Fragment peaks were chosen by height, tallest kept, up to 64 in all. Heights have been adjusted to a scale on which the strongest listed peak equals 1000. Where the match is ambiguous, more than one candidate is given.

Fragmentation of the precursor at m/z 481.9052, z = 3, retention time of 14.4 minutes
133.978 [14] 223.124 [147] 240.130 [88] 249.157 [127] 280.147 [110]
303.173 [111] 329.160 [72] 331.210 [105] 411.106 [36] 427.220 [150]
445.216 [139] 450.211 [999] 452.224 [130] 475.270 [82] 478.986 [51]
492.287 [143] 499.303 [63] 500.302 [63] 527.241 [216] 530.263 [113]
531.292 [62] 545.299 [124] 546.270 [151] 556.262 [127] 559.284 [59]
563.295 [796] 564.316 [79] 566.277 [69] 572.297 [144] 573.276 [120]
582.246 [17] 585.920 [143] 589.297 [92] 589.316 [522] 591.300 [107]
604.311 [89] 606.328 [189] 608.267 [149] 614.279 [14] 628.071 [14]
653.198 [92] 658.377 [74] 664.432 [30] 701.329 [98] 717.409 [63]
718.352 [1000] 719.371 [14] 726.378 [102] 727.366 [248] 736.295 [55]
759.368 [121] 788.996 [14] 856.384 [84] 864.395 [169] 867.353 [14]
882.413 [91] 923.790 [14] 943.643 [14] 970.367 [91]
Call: KQAFNEYLM[Oxidation]QR [99%]
Chemical formula: C63H98N18O19S
Error: -2.7 ppm
Share of listed intensity explained: 48%
Bonds covered: 6 of 10
Assigned peaks: b2-NH3 = 240.130, y2 = 303.173, y3 = 450.211, b4 = 475.270, y4-NH3 = 546.270, y4 = 563.295, b5 = 589.316, b6-NH3 = 701.329, b6 = 718.352, b7-NH3 = 864.395

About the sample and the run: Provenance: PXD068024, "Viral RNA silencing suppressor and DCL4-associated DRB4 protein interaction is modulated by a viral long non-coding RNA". The specimen is from Nicotiana benthamiana. The protease here was trypsin.